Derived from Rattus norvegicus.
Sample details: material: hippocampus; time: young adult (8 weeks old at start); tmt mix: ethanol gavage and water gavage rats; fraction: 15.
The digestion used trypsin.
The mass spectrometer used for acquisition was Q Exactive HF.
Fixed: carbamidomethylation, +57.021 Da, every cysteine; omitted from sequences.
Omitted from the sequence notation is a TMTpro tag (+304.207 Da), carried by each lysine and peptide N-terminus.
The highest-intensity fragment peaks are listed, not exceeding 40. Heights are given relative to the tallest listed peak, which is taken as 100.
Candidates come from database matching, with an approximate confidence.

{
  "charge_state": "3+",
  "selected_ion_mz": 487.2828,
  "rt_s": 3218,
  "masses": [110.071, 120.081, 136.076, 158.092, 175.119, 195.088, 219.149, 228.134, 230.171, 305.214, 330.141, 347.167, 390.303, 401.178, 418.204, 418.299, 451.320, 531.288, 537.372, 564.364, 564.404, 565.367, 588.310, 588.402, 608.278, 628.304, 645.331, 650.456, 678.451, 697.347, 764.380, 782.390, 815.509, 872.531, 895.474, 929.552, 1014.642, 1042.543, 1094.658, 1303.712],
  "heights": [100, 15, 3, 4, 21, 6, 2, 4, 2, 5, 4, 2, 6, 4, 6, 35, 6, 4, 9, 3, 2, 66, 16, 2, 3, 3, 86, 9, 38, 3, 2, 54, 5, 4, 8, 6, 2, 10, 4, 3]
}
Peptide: LFIHGGLAGDR (99%)
Monoisotopic mass: 1458.8268 Da; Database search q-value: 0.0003; Protein: Rab9 effector protein with kelch motifs (Rabepk, Q4V8F4); Residues: 205-215; Protein's organism: Rattus norvegicus; Residues the ladder does not order: G9-D10
Peak labels:
110.071: imm(H)
120.081: imm(F)
158.092: y1-NH3
175.119: y1
195.088: int HG
228.134: int GGL
305.214: tag ion
330.141: y3-NH3
347.167: y3
390.303: a1
401.178: y4-NH3
418.204: y4
418.299: b1
531.288: y5
537.372: a2
565.367: b2
588.310: y6
628.304: y7-NH3
645.331: y7
650.456: a3
678.451: b3
764.380: y8-H2O
782.390: y8
815.509: b4
872.531: b5
895.474: y9
929.552: b6
1042.543: y10